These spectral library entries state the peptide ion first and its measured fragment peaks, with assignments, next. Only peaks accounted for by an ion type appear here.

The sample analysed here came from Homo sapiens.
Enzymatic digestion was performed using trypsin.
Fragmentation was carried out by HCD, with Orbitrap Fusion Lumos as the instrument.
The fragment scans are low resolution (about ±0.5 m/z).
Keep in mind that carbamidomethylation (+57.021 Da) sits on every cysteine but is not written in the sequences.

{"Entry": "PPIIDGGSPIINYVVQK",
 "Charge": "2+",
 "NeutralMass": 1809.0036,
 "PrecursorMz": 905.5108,
 "peak_list": [[147.01, 116, "y1"], [257.10, 257, "y2-H2O"], [258.16, 463, "y2-NH3"], [275.19, 419, "y2"], [308.16, 341, "b3"], [374.15, 599, "y3"], [393.23, 147, "a4"], [421.26, 325, "b4"], [473.32, 195, "y4"], [536.26, 413, "b5"], [537.29, 108, "b5 isotope"], [636.31, 117, "y5"], [719.38, 241, "b8-H2O"], [737.39, 423, "b8"], [738.26, 107, "b8 isotope"], [750.44, 239, "y6"], [857.23, 221, "y16++"], [863.49, 94, "y7"], [919.53, 112, "a10"], [947.53, 1000, "b10"], [948.48, 364, "b10 isotope"], [1060.58, 511, "b11"], [1061.63, 252, "b11 isotope"], [1073.65, 380, "y9"], [1074.66, 121, "y9 isotope"], [1174.64, 694, "b12"], [1175.67, 353, "b12 isotope"], [1274.69, 271, "y12"], [1275.80, 148, "y12 isotope"], [1337.70, 277, "b13"], [1338.70, 174, "b13 isotope"], [1389.72, 331, "y13"], [1390.68, 175, "y13 isotope"], [1436.75, 199, "b14"], [1437.75, 165, "b14 isotope"], [1502.80, 217, "y14"], [1503.79, 118, "y14 isotope"], [1535.82, 219, "b15"], [1536.80, 171, "b15 isotope"]]}
P(correct): 0.99

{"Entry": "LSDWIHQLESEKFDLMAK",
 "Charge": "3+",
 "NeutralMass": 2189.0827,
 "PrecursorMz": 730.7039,
 "peak_list": [[159.07, 189, "imm W"], [173.13, 221, "a2"], [201.11, 283, "b2"], [218.19, 265, "y2"], [298.17, 102, "b3-H2O"], [316.11, 150, "b3"], [426.77, 121, "y7++"], [462.28, 219, "y4"], [502.26, 189, "b4"], [534.86, 216, "y9++"], [577.18, 113, "y5 or b14+++"], [625.81, 138, "y15+++"], [664.30, 275, "y16+++"], [693.40, 487, "y17+++"], [724.53, 450, "y6"], [725.38, 223, "y6 isotope"], [752.35, 100, "b6"], [788.63, 1000, "y13++"], [845.09, 323, "y14++"], [852.47, 159, "y7"], [865.23, 244, "b14++"], [880.34, 185, "b7"], [937.98, 103, "y15++"], [981.48, 109, "y8"], [995.88, 431, "y16++"], [1039.33, 687, "y17++"], [1068.52, 172, "y9"], [1069.51, 116, "y9 isotope"], [1122.54, 108, "b9"], [1197.58, 150, "y10"], [1310.63, 119, "y11"], [1438.75, 118, "y12"], [1439.76, 116, "y12 isotope"]]}
P(correct): 0.99